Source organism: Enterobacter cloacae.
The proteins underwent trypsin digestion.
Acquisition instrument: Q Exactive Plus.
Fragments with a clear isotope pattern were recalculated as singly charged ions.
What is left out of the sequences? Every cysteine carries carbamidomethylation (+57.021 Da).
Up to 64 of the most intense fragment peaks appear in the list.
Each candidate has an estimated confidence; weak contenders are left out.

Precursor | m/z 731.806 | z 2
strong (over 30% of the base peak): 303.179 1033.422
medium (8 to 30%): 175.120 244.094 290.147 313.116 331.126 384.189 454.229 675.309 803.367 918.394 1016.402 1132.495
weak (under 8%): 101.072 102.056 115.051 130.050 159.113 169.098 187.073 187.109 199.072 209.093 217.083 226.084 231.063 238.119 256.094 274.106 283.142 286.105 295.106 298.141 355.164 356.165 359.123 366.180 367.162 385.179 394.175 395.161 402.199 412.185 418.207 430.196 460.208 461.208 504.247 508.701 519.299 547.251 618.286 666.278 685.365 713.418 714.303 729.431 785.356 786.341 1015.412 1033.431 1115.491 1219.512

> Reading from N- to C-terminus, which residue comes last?
R (arginine).

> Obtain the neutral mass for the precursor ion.
The calculation (m/z − 1.00728) × 2 returns 1461.597 Da.

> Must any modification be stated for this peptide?
Yes, this peptide carries deamidation on N6.

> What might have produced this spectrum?
GGESVN[+0.9840]DQGAEDQR
How sure: confident, 99%

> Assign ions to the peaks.
m/z 101.072: imm Q
m/z 102.056: imm E
m/z 115.051: b2
m/z 159.113: internal SV-CO
m/z 169.098: internal SV-H2O
m/z 175.120: y1
m/z 187.073: internal GE
m/z 187.109: internal SV
m/z 199.072: internal ES-H2O
m/z 217.083: internal ES
m/z 226.084: b3-H2O
m/z 231.063: internal N[+0.9840]D
m/z 244.094: b3
m/z 256.094: internal GES-H2O
m/z 274.106: internal GES
m/z 303.179: y2
m/z 313.116: b4-H2O
m/z 331.126: b4
m/z 359.123: internal N[+0.9840]DQ
m/z 402.199: a5
m/z 412.185: b5-H2O
m/z 418.207: y3
m/z 430.196: b5
m/z 508.701: y9-NH3 2+
m/z 547.251: y4
m/z 618.286: y5
m/z 666.278: y12-NH3 2+
m/z 675.309: y6
m/z 785.356: y7-H2O
m/z 786.341: y7-NH3
m/z 803.367: y7
m/z 918.394: y8
m/z 1015.412: y9-H2O
m/z 1016.402: y9-NH3
m/z 1033.422: y9
m/z 1132.495: y10

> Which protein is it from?
Chaperone protein ClpB (clpB, A0A7H8UE04), residues 145 to 158 (not unique: other genes encoding it, 1).

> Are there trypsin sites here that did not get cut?
No, none.